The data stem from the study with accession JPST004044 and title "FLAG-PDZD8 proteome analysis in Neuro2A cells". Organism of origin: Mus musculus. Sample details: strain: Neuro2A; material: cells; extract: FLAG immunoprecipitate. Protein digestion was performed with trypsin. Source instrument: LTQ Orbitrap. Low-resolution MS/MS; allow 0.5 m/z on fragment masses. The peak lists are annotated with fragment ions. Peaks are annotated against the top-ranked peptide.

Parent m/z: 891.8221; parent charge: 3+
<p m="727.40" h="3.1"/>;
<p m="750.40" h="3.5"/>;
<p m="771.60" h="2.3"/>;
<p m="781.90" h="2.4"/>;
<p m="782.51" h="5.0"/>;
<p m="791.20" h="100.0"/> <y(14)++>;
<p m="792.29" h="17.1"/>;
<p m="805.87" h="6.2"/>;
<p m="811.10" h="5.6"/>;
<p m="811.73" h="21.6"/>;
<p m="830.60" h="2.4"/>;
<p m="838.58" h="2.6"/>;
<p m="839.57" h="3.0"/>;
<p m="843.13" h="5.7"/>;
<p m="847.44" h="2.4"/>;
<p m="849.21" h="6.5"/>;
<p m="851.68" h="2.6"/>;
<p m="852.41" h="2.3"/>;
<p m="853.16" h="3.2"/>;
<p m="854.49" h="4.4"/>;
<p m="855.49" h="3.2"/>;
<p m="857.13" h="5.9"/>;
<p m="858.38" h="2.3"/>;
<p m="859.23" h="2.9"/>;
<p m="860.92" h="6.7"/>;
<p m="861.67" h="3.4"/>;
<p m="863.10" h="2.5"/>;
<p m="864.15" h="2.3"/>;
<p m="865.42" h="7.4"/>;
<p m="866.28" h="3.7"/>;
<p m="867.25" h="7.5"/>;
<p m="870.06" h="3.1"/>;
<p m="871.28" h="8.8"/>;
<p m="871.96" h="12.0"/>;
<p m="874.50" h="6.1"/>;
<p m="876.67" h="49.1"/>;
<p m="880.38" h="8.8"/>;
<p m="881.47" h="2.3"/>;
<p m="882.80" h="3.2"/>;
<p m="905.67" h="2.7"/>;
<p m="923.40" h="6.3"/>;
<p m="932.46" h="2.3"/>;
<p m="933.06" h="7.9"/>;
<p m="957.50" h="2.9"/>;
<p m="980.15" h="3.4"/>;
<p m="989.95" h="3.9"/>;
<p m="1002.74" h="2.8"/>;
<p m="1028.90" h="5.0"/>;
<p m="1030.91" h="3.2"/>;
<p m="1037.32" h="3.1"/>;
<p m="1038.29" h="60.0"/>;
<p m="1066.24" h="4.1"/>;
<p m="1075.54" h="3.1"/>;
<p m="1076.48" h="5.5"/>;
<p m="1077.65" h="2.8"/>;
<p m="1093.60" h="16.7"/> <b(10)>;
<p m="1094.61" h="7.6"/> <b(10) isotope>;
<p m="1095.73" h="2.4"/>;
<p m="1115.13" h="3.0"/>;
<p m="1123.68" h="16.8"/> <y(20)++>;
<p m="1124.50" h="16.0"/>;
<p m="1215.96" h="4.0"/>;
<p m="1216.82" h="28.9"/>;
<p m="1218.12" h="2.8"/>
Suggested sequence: LEGQD(cam)PLLGLPPRVEIEANKSVNK
Estimated probability: 0.30
Alternative assignments: (cam)-LEGQDPLLGLPPRVEIEANKSVNK (0.05); something else (0.65)